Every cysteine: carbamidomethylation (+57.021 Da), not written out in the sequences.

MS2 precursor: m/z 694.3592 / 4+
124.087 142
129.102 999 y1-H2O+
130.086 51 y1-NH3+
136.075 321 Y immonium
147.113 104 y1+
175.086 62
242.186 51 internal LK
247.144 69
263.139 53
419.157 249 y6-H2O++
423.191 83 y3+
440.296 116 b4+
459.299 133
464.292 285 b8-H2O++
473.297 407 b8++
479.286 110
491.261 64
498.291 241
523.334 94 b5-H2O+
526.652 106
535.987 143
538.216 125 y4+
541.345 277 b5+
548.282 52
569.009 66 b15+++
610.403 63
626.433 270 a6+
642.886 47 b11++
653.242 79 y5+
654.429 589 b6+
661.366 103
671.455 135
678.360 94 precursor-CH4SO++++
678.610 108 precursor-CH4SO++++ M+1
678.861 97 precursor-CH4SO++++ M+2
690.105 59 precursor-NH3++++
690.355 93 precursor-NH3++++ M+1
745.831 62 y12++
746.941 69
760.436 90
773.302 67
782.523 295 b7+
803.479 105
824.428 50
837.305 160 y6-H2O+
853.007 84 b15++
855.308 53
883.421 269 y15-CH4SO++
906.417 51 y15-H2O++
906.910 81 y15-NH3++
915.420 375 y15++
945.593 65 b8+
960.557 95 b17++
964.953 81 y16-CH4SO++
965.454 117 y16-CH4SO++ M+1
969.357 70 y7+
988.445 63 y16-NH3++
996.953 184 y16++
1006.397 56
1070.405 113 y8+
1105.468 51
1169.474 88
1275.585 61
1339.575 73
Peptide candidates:
- RGILTLKYPIEHGIITNW[Oxidation]DDM[Oxidation]EK: 0.90
Modifications: oxidation on W18 and oxidation on M21
Elemental formula: C124H196N32O38S
Calculated mass: 2773.4109 Da
Residues the ladder does not order: R1-L4, P9-E11, H12-I15, M21-E22

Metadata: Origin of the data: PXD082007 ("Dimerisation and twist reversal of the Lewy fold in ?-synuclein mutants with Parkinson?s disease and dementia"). The specimen is from Homo sapiens. Conditions of this sample: material: brain; extract: sarkosyl-insoluble fraction; method: label-free LC-MS/MS, Q Exactive Plus. Proteolysis was carried out with trypsin. MS2 fragmentation method: HCD.